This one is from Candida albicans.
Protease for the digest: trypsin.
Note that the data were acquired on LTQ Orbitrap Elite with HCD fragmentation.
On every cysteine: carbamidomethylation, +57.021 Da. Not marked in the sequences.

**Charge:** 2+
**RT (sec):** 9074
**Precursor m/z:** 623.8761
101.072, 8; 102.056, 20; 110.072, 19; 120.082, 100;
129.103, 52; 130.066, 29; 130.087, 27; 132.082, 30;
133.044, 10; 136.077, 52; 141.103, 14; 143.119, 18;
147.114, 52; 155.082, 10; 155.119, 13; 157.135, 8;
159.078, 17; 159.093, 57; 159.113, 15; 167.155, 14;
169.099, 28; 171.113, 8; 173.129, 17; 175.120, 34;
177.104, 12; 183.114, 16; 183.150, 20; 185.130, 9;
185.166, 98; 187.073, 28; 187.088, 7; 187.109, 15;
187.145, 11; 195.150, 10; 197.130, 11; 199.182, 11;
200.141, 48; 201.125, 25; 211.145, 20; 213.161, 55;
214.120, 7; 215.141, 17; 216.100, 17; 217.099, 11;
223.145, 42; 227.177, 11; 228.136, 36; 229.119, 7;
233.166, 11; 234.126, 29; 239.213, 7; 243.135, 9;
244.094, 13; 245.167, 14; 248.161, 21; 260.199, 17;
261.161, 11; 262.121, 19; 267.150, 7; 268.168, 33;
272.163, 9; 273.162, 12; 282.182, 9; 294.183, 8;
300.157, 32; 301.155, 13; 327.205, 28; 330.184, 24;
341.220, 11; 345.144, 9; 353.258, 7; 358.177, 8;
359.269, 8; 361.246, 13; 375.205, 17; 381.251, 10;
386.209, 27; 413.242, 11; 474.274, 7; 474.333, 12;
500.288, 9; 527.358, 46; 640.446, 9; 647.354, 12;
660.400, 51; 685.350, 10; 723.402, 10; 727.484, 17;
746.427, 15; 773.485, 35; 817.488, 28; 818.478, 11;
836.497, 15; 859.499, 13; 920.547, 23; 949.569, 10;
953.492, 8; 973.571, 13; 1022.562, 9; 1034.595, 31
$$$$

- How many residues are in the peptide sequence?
  11 residues long.

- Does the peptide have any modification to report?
  No modifications to list.

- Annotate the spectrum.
  102.056 is imm(E) | 120.082 is imm(F) | 129.103 is y1-H2O | 130.087 is y1-NH3 | 147.114 is y1 | 185.166 is a2 | 195.150 is b2-H2O | 213.161 is b2 | 248.161 is y2 | 300.157 is int. IGE | 327.205 is b3 | 361.246 is y3 | 375.205 is int. LNF | 413.242 is int. IGEL | 474.274 is b4 | 474.333 is y4 | 660.400 is y6 | 773.485 is y7 | 920.547 is y8 | 1034.595 is y9

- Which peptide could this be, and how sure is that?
  - VLNFIGELLTK | 0.99
Apparently also in the isolation window: NLLTNEVSSWSIPAVIK, 3+, precursor 624.35. Ions: 228.136 is b2 | 260.199 is y2 | 341.220 is b3 | 359.269 is y3 | 527.358 is y5 | 640.446 is y6